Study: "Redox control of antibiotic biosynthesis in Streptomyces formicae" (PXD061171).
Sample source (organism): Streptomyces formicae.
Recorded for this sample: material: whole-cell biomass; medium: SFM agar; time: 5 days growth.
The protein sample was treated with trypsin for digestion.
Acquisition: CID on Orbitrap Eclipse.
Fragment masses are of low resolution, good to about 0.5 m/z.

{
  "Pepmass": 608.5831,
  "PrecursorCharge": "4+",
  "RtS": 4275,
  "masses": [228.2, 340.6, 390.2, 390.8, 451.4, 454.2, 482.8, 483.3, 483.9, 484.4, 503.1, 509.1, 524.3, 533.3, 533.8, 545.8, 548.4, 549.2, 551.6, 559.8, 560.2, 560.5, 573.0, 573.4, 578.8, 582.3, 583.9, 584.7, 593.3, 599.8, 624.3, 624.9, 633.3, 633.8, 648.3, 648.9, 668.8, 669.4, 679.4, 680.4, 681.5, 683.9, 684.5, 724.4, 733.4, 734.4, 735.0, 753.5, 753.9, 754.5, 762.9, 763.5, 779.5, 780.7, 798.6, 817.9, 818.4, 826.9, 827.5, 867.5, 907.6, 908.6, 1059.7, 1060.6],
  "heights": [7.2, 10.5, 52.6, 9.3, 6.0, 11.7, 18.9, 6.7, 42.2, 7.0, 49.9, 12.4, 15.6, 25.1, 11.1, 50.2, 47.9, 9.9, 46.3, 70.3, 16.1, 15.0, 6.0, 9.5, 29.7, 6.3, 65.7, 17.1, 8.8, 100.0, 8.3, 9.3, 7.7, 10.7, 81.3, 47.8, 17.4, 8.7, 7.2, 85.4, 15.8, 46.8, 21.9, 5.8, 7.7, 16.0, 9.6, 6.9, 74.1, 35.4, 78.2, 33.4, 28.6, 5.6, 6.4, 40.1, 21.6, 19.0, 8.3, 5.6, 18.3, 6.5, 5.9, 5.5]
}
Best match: (tmtpro)-FVEVQGTAEAEPFDRK(tmtpro) (99%)
Calculated mass: 2430.3040 Da
Precursor error: -0.3 ppm
Share of listed intensity explained: 48%
Bonds covered: 10 of 15
Protein match: Ribonuclease PH (rph, A0A291Q8N0)
Location: 203-218
Observed mass: 2430.303 Da
Order not fixed by the main ion series: F1-E3, P12-R15
Fragment assignments: 451.4: y1 | 483.9: y5²⁺ | 509.1: y11³⁺ | 533.3: b2-H2O or b7²⁺ | 548.4: y6²⁺ | 551.6: b2 or y12³⁺ | 559.8: b8-H2O²⁺ | 583.9: y7²⁺ | 633.8: b9²⁺ | 648.3: y8²⁺ | 668.8: b10²⁺ | 680.4: b3 | 681.5: b3 M+1 | 683.9: y9²⁺ | 724.4: b11-H2O²⁺ | 733.4: b11²⁺ | 734.4: y10²⁺ | 762.9: y11²⁺ | 779.5: b4 | 780.7: b4 M+1 | 826.9: y12²⁺ | 867.5: y13-H2O²⁺ | 907.6: b5 | 908.6: b5 M+1